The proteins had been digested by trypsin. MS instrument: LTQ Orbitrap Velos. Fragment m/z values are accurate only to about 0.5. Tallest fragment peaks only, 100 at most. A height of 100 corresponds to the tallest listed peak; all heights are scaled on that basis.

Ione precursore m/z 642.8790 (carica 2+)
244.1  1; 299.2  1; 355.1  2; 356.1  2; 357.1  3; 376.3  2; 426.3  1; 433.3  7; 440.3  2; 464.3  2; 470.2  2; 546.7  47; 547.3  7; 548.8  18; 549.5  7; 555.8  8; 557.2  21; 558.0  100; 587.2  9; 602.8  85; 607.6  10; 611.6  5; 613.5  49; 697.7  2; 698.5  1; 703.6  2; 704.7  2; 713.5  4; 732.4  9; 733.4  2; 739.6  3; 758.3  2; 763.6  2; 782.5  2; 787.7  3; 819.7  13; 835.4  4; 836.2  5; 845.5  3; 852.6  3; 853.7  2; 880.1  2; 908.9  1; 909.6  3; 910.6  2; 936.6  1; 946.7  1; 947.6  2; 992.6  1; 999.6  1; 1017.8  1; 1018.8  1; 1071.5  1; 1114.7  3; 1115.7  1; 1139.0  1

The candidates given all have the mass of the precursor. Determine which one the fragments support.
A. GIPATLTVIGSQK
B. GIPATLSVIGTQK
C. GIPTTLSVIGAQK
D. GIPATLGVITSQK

Final answer: B, GIPATLSVIGTQK. Matches among the b and y ions: 8 for A, 14 for B, 5 for C and 8 for D.

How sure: 0.99
Ion assignments: 376.3 y3; 433.3 y4; 548.8 y11-18^2; 558.0 y11^2; 732.4 y7; 733.4 y7+i; 739.6 b8; 845.5 y8; 852.6 b9; 909.6 b10; 910.6 b10+i; 1114.7 y11; 1115.7 y11+i